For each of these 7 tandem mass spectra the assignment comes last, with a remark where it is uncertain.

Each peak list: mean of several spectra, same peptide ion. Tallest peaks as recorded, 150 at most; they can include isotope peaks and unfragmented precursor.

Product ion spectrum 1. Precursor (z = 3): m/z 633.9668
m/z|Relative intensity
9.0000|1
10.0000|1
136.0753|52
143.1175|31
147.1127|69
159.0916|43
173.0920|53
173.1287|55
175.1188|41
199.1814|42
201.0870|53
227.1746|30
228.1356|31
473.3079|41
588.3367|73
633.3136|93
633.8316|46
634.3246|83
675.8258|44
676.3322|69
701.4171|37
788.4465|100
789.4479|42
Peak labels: 147.1127 y1; 473.3079 y4; 588.3367 y5; 701.4171 y6; 788.4465 y7; 201.0870 b2; 173.0920 a2; 228.1356 LN internal; 136.0753 immonium Y; 789.4479 y7 13C
Sequence: AEEYDDEFLSLDLNVK, very likely, 90%
Organism: Escherichia coli

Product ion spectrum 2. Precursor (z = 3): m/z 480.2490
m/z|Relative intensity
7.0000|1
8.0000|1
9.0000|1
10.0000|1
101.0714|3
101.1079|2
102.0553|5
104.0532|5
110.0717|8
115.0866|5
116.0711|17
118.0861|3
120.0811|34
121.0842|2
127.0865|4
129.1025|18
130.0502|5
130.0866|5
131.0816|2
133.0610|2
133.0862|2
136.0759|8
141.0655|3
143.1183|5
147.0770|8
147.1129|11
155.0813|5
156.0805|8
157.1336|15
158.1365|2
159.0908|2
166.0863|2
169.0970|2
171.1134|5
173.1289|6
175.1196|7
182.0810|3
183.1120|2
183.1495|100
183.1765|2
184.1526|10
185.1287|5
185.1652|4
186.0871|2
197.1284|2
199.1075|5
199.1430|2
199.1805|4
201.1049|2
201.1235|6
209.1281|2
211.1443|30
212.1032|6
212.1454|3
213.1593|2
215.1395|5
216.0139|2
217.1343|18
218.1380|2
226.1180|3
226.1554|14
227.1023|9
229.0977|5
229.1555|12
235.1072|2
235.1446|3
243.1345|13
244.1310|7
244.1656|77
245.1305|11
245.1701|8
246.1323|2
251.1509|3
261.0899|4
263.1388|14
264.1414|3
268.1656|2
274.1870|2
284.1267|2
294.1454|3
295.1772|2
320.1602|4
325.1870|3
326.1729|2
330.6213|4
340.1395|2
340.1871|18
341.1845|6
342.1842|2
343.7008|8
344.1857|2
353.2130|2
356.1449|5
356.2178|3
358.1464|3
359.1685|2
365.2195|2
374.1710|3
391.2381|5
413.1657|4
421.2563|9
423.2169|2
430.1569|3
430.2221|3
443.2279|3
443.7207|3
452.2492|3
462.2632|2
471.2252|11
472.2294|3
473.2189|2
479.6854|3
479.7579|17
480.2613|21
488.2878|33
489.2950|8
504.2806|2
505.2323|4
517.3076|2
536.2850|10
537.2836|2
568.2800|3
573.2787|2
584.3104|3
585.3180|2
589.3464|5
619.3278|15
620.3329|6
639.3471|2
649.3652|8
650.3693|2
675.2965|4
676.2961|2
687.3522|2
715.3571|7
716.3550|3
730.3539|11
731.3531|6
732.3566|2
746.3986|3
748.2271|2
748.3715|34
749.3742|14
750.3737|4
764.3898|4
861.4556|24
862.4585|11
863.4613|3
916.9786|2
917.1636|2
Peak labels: 175.1196 y1; 274.1870 y2; 421.2563 y3; 536.2850 y4; 649.3652 y5; 325.1870 y5^2+; 764.3898 y6; 185.1287 b2; 157.1336 a2; 120.0811 immonium F; 121.0842 immonium F 13C; 158.1365 a2 13C; 537.2836 y4 13C; 650.3693 y5 13C
Sequence: AIASANFDLDFVR, very likely, 90%

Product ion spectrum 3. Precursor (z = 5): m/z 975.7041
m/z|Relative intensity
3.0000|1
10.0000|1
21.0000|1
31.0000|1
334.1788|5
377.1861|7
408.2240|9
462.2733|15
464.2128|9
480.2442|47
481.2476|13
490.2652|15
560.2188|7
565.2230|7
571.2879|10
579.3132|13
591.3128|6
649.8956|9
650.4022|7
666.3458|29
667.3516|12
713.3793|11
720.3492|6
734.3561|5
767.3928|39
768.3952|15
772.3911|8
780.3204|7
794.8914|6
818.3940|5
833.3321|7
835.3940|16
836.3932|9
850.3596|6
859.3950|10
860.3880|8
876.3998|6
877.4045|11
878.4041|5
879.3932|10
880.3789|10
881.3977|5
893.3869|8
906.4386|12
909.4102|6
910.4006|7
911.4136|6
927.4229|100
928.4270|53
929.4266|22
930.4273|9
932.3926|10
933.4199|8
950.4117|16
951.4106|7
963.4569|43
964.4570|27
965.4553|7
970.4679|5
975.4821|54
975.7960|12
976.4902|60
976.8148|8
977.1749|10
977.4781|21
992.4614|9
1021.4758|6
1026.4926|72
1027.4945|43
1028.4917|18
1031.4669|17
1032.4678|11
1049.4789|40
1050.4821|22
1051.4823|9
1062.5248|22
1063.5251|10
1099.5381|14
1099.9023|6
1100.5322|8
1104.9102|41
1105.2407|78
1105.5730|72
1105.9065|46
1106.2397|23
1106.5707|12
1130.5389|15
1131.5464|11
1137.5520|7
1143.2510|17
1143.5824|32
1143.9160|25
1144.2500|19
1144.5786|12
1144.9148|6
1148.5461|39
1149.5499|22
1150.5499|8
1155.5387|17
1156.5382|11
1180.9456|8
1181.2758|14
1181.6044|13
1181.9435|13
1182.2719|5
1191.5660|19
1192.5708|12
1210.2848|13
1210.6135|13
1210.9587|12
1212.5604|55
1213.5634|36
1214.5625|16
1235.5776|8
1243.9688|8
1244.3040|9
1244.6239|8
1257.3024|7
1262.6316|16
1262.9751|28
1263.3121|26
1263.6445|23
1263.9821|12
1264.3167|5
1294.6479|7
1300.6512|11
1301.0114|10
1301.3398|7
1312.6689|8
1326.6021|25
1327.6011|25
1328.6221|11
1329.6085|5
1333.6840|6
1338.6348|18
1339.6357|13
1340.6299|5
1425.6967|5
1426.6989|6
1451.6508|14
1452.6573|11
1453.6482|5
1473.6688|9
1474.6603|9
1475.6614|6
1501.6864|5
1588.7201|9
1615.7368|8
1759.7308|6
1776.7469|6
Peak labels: 649.8956 y11^2+; 591.3128 y16^3+; 1104.9102 y30^3+; 1143.2510 y31^3+; 1180.9456 y32^3+; 1262.6316 y35^3+; 377.1861 b4; 877.4045 b9; 1501.6864 b29^2+; 1235.5776 b36^3+; 859.3950 b9-H2O; 860.3880 b9-NH3; 650.4022 y11^2+ 13C; 878.4041 b9 13C; 1105.2407 y30^3+ 13C; 1105.5730 y30^3+ 13C2; 1105.9065 y30^3+ 13C3; 1143.5824 y31^3+ 13C; 1143.9160 y31^3+ 13C2; 1144.2500 y31^3+ 13C3; 1181.2758 y32^3+ 13C; 1181.6044 y32^3+ 13C2; 1181.9435 y32^3+ 13C3; 1262.9751 y35^3+ 13C; 1263.3121 y35^3+ 13C2; 1263.6445 y35^3+ 13C3
Sequence: AFASDNATVVIGTSLDPDMNDELRVTVVATGIGMDKRPEITLVTNK, toss-up, 60%

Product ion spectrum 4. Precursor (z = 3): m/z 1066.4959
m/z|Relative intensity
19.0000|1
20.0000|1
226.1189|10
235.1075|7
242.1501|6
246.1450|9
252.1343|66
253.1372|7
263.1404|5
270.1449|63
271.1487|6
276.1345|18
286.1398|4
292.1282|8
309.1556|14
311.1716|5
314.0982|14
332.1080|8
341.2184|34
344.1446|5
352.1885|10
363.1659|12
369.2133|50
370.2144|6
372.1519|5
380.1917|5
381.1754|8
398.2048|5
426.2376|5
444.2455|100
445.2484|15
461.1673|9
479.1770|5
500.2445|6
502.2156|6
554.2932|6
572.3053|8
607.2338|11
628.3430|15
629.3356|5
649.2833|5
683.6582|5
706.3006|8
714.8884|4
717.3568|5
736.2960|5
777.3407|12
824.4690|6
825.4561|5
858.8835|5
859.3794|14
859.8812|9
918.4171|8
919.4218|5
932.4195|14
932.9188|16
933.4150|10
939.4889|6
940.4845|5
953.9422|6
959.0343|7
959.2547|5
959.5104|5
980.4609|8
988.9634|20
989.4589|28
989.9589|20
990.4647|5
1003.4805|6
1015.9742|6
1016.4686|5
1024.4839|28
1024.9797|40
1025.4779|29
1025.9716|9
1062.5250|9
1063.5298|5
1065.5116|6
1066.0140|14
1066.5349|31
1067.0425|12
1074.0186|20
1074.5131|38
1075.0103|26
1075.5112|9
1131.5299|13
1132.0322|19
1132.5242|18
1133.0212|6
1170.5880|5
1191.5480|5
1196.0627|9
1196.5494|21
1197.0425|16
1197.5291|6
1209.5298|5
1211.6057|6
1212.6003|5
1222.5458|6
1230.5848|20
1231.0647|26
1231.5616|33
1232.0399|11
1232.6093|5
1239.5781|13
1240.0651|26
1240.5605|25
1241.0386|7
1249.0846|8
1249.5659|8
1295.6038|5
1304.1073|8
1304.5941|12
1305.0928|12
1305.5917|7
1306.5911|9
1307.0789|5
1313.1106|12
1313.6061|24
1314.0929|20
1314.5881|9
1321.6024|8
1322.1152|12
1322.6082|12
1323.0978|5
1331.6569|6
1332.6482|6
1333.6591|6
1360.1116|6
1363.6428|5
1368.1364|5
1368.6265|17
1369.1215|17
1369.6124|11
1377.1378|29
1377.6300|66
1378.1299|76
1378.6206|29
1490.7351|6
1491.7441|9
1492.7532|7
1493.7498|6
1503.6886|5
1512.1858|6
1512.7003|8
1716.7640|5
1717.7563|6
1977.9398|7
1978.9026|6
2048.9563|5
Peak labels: 246.1450 y3; 444.2455 y5; 572.3053 y6; 372.1519 b4; 500.2445 b5; 628.3430 b6; 824.4690 b8; 939.4889 b9; 859.3794 b15^2+; 1977.9398 b17; 989.4589 b17^2+; 2048.9563 b18; 1024.9797 b18^2+; 1074.5131 b19^2+; 1132.0322 b20^2+; 1196.5494 b21^2+; 1240.0651 b22^2+; 1377.6300 b24^2+; 1512.1858 b27^2+; 426.2376 y5-H2O; 554.2932 y6-H2O; 918.4171 y9-NH3; 1131.5299 y11-H2O; 980.4609 b17-H2O^2+; 1015.9742 b18-H2O^2+; 1231.0647 b22-H2O^2+; 1368.6265 b24-H2O^2+; 1503.6886 b27-NH3^2+; 226.1189 QP internal; 235.1075 SF internal; 252.1343 PTA-H2O internal; 270.1449 PTA internal; 276.1345 FQ internal; 286.1398 AVD internal; 314.0982 DES-H2O internal; 332.1080 DES internal; 344.1446 VDE internal; 363.1659 SFQ internal; 369.2133 PTAV internal; 398.2048 QPTA internal; 479.1770 DESF internal; 253.1372 PTA-H2O internal 13C; 271.1487 PTA internal 13C; 370.2144 PTAV internal 13C; 445.2484 y5 13C; 629.3356 b6 13C; 859.8812 b15^2+ 13C; 919.4218 y9-NH3 13C; 940.4845 b9 13C; 989.9589 b17^2+ 13C; 990.4647 b17^2+ 13C2; 1016.4686 b18-H2O^2+ 13C; 1025.4779 b18^2+ 13C; 1025.9716 b18^2+ 13C2; 1075.0103 b19^2+ 13C; 1075.5112 b19^2+ 13C2; 1132.5242 b20^2+ 13C; 1133.0212 b20^2+ 13C2; 1197.0425 b21^2+ 13C; 1197.5291 b21^2+ 13C2; 1231.5616 b22-H2O^2+ 13C; 1240.5605 b22^2+ 13C; 1369.1215 b24-H2O^2+ 13C; 1369.6124 b24-H2O^2+ 13C2; 1378.1299 b24^2+ 13C; 1378.6206 b24^2+ 13C2; 1512.7003 b27^2+ 13C
Sequence: AADNKKPVN[Deamidated]SWTC[Carbamidomethyl]EDFLAVDESFQPTAVG, near certain, 98%
Organism: Escherichia coli

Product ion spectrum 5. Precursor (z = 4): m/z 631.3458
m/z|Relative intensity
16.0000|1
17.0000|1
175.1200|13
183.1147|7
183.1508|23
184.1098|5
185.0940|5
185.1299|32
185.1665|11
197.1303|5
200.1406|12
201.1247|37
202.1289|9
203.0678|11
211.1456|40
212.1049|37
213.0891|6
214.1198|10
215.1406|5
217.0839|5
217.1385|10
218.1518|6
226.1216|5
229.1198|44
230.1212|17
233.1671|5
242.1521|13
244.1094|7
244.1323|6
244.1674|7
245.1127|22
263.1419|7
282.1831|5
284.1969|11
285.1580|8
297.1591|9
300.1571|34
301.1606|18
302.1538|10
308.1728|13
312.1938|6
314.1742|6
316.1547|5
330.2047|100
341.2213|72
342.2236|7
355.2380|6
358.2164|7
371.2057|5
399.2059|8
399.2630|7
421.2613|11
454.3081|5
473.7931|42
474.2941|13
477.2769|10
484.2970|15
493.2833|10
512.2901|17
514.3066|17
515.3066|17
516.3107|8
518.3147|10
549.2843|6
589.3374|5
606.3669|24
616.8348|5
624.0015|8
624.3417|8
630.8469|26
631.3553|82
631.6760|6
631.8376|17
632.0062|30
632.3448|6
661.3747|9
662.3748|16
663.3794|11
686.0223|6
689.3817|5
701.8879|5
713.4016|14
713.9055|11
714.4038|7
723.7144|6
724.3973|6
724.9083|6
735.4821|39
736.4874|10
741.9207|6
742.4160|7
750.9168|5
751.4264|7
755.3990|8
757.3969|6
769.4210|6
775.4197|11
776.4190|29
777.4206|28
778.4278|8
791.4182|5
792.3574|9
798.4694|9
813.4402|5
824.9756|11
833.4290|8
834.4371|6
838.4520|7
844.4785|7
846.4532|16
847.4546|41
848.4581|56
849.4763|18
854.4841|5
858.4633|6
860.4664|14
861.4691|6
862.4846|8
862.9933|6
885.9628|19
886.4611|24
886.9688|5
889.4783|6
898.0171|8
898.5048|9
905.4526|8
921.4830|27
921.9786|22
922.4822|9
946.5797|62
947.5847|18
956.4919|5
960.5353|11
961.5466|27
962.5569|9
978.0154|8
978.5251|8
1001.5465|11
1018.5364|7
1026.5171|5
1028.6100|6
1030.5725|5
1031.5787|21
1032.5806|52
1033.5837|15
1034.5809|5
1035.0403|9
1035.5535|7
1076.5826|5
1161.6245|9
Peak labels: 1028.6100 y9; 713.4016 y12^2+; 885.9628 y15^2+; 921.4830 y16^2+; 978.0154 y17^2+; 1035.0403 y18^2+; 185.1299 b2; 284.1969 b3; 355.2380 b4; 454.3081 b5; 1018.5364 b19^2+; 769.4210 y13-NH3^2+; 833.4290 y14-H2O^2+; 1026.5171 y18-NH3^2+; 631.3553 prec^4+; 713.9055 y12^2+ 13C; 714.4038 y12^2+ 13C2; 886.4611 y15^2+ 13C; 886.9688 y15^2+ 13C2; 921.9786 y16^2+ 13C; 922.4822 y16^2+ 13C2; 978.5251 y17^2+ 13C; 1035.5535 y18^2+ 13C
Sequence: ALVAVNLASEEPYHNALNEKLVK, very likely, 90%
Organism: Escherichia coli

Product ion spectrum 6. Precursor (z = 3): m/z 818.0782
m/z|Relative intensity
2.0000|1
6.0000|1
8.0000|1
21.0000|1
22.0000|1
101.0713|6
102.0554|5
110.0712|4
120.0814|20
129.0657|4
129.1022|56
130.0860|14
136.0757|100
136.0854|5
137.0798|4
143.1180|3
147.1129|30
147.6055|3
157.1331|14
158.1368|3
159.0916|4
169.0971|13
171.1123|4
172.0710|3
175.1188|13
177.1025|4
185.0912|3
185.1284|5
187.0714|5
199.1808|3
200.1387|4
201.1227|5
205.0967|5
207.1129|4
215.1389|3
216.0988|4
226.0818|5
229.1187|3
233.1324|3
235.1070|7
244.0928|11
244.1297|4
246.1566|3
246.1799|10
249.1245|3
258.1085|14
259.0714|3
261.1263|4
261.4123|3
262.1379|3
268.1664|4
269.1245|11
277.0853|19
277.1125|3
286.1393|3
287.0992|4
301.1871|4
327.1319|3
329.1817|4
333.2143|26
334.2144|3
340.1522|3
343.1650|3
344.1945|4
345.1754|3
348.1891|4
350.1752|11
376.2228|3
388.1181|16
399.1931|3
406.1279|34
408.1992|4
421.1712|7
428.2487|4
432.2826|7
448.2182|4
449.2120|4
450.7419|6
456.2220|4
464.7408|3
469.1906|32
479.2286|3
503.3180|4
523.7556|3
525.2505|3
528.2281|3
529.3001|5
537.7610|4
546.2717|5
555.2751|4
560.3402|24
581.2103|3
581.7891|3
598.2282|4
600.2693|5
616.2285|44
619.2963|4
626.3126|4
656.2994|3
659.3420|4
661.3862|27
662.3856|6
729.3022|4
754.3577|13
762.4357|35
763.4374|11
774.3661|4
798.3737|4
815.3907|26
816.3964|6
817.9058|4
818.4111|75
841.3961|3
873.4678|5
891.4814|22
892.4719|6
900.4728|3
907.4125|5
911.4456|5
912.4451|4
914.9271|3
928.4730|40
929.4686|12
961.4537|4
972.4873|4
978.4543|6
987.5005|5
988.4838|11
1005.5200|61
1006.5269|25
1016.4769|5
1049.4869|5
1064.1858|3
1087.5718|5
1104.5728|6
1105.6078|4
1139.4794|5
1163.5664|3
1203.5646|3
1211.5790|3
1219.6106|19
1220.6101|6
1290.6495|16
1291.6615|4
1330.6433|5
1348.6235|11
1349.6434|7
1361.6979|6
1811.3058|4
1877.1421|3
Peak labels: 147.1129 y1; 246.1799 y2; 333.2143 y3; 432.2826 y4; 503.3180 y5; 560.3402 y6; 661.3862 y7; 762.4357 y8; 891.4814 y9; 1005.5200 y10; 1104.5728 y11; 1219.6106 y12; 1290.6495 y13; 1361.6979 y14; 185.1284 b2; 428.2487 b4; 529.3001 b5; 815.3907 b8; 408.1992 b8^2+; 928.4730 b9; 464.7408 b9^2+; 546.2717 b10^2+; 581.7891 b11^2+; 1348.6235 b13; 129.1022 y1-H2O; 130.0860 y1-NH3; 873.4678 y9-H2O; 987.5005 y10-H2O; 988.4838 y10-NH3; 1087.5718 y11-NH3; 754.3577 y15-NH3^2+; 626.3126 b6-H2O; 798.3737 b8-NH3; 399.1931 b8-H2O^2+; 911.4456 b9-NH3; 456.2220 b9-NH3^2+; 537.7610 b10-NH3^2+; 1330.6433 b13-H2O; 157.1331 a2; 900.4728 a9; 101.0713 GA-CO internal; 129.0657 GA internal; 143.1180 AV-CO internal; 171.1123 AV internal; 172.0710 GN internal; 187.0714 AD internal; 207.1129 YA-CO internal; 216.0988 NE-CO internal; 226.0818 NE-H2O internal; 235.1070 YA internal; 244.0928 NE internal; 244.1297 KD internal; 258.1085 AAD internal; 286.1393 ADV internal; 287.0992 N[Deamidated]GN internal; 329.1817 TGAV internal; 343.1650 VNE internal; 345.1754 KDT internal; 348.1891 LYA internal; 421.1712 YAAD internal; 448.2182 GNLY internal; 102.0554 immonium E; 136.0757 immonium Y; 137.0798 immonium Y 13C; 158.1368 a2 13C; 334.2144 y3 13C; 662.3856 y7 13C; 763.4374 y8 13C; 816.3964 b8 13C; 892.4719 y9 13C; 912.4451 b9-NH3 13C; 929.4686 b9 13C; 1006.5269 y10 13C; 1220.6101 y12 13C; 1291.6615 y13 13C; 1349.6434 b13 13C
Sequence: ALKDTN[Deamidated]GNLYAADVNETTGAVSVK, very likely, 95%
Organism: Escherichia coli

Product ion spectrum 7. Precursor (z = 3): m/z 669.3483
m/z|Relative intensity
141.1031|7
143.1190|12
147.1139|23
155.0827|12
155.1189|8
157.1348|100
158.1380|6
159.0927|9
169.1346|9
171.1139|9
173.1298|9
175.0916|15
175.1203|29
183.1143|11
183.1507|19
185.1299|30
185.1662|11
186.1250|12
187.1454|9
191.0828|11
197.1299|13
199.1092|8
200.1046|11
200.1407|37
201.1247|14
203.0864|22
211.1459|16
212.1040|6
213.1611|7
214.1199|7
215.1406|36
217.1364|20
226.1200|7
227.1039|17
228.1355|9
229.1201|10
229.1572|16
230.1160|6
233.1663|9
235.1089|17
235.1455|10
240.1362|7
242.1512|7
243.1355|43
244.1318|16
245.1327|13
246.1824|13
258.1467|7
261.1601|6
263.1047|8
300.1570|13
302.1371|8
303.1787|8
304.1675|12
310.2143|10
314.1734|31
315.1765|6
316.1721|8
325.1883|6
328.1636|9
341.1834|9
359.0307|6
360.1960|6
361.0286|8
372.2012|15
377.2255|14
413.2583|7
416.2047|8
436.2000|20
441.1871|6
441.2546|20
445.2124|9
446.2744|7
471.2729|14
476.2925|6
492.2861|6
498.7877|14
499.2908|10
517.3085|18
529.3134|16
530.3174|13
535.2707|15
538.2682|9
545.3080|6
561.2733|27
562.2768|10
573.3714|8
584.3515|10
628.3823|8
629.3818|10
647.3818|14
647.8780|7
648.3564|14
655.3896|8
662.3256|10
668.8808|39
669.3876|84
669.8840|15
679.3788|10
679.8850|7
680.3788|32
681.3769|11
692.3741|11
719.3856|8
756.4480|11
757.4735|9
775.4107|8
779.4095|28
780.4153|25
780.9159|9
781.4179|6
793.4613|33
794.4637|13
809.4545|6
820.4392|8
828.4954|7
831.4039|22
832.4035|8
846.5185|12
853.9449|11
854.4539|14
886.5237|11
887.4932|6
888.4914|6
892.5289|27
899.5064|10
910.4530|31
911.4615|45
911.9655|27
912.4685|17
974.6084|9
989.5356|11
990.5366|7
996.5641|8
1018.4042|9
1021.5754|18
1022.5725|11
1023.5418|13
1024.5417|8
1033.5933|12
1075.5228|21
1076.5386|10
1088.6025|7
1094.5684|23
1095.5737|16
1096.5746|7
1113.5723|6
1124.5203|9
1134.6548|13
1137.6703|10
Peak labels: 147.1139 y1; 246.1824 y2; 377.2255 y3; 476.2925 y4; 846.5185 y8; 974.6084 y9; 1137.6703 y10; 679.3788 y12^2+; 853.9449 y15^2+; 911.4615 y16^2+; 185.1299 b2; 300.1570 b3; 229.1572 y2-NH3; 360.1960 y3-NH3; 828.4954 y8-H2O; 157.1348 a2; 158.1380 a2 13C; 679.8850 y12^2+ 13C; 854.4539 y15^2+ 13C; 911.9655 y16^2+ 13C; 912.4685 y16^2+ 13C2
Sequence: AIDFSDGYYKSGLLVMVK, near certain, 99%
Organism: Escherichia coli

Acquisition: The material is from Escherichia coli. How were the ions fragmented? By HCD.